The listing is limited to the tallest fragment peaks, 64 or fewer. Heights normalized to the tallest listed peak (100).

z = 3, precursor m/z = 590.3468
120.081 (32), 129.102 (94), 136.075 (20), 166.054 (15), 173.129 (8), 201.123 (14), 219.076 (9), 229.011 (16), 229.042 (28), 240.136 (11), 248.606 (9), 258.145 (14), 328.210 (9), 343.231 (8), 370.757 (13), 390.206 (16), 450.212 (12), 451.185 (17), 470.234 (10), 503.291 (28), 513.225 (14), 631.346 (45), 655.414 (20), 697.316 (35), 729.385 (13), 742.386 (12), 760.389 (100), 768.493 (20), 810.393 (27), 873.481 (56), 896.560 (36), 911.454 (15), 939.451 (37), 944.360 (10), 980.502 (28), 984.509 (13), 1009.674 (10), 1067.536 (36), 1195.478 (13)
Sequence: KVKLADIQIEQLNRT
Confidence: 99%
Precursor error: -1.2 ppm
Backbone bonds with an ion: 7 of 14
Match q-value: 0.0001
From protein: Prefoldin subunit 1 (PFDN1, O60925)
Protein positions: 26-40
Species: Homo sapiens
Residues whose order the peaks leave open: K1-D6, N13-T15
Fragment matches: b6(2+) 328.210 | y3 390.206 | y4 503.291 | y5 631.346 | b6 655.414 | y6-H2O 742.386 | y6 760.389 | b7 768.493 | y7 873.481 | b8 896.560 | y8-NH3 984.509

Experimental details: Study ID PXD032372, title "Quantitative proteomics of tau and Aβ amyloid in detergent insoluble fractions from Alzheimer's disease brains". organism=Homo sapiens. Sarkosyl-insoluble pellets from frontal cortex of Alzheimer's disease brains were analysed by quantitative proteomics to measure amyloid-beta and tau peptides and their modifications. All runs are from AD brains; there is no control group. Conditions of this sample: material: frontal cortex; clinical group: Alzheimer's disease. Proteins were proteolysed with Lys-N. Instrument = Orbitrap Eclipse; fragmentation = HCD.